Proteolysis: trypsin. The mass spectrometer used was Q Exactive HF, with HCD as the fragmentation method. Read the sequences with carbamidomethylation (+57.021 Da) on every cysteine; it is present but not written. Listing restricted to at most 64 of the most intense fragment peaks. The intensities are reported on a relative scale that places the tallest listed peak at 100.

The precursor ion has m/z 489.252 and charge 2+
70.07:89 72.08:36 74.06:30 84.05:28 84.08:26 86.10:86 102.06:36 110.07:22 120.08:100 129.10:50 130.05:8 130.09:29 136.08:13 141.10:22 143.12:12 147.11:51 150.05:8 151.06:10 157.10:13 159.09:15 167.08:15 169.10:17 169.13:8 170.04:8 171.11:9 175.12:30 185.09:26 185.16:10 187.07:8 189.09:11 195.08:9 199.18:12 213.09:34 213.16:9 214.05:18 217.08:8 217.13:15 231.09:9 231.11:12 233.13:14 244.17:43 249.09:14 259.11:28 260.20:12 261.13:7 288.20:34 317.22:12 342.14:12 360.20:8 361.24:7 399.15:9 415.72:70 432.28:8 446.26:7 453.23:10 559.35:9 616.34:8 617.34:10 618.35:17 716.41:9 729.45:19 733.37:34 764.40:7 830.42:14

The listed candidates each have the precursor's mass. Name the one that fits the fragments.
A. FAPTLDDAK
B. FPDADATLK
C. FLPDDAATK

B - FPDADATLK. Matched b and y ions by option: 3 for A, 8 for B and 3 for C.

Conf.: 0.99
Assignments: y1 (147.11), y2 (260.20), y3 (361.24), y4 (432.28), y6 (618.35), y7 (733.37), y8 (830.42), y8 2+ (415.72), y1-H2O (129.10), y1-NH3 (130.09), b3-H2O (342.14), a2 (217.13), int(PDAD) (399.15), imm. P (70.07), imm. T (74.06), imm. K-NH3 (84.08), imm. L/I (86.10), imm. F (120.08)